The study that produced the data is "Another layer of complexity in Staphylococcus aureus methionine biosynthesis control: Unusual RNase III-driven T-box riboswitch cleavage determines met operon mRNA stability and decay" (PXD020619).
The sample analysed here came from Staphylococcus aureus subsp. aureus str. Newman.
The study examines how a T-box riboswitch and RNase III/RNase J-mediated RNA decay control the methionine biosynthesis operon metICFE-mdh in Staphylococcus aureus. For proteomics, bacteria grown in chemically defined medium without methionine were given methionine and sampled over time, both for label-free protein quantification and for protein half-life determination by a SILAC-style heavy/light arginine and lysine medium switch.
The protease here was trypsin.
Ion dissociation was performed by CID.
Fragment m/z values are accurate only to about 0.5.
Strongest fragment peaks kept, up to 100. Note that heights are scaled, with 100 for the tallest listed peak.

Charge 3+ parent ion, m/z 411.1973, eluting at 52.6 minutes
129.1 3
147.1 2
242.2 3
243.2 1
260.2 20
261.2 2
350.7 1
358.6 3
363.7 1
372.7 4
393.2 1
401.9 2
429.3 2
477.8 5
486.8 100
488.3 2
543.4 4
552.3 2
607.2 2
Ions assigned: y2 +LK (260.2) | y4 +LD (488.3) | b5 (607.2) | b6^2 +H (372.7) | b8^2 +LD (486.8) | y1-H2O (129.1) | y2-H2O (242.2) | b8-H2O^2 (477.8)
Ranked matches:
#1 M[+15.9949]D[-18.0106]FNTHLDLK (0.70)
#2 M[+15.9949]DFNT[-18.0106]HLDLK (0.15)
#3 anything else (0.15)
The site of the modification is ambiguous.
Protein: Uncharacterized protein (NWMN_0632, A0A0H3K7D8) | Precursor neutral mass: 1230.570 Da